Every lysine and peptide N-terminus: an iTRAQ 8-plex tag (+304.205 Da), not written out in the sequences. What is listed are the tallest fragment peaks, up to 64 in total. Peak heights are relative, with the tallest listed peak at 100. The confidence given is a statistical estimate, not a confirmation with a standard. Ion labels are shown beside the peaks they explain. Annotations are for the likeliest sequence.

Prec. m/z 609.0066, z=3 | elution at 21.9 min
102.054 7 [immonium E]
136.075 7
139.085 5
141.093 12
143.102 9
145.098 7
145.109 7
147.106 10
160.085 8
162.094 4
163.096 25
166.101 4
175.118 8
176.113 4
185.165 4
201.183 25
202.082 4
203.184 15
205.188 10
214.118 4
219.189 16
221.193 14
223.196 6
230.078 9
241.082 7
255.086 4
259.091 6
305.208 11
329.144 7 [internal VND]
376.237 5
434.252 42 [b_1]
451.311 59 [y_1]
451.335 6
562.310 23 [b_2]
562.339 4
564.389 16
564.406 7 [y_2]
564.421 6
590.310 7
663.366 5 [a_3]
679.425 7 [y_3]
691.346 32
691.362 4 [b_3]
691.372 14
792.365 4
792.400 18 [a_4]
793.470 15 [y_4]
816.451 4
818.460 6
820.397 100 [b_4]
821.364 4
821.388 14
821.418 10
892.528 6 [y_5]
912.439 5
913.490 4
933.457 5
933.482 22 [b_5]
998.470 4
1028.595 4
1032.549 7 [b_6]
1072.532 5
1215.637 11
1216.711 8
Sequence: EQEEIVNDIK, confident
PTMs: only the fixed ones; Theoretical neutral mass: 1824.0090 Da; Intensity explained: 44%; Bond coverage: 9 of 9; Taxon: Thermococcus eurythermalis; Measured neutral mass: 1823.998 Da; Order taken from the database: none

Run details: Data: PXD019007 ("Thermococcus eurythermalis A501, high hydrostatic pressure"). The sample derives from Thermococcus eurythermalis. Conditions of this sample: strain: A501; material: cells; medium: Thermococcales rich medium; genome: CP008887-CP008888. Peptides were generated by digestion with trypsin. Data acquired on TripleTOF 5600.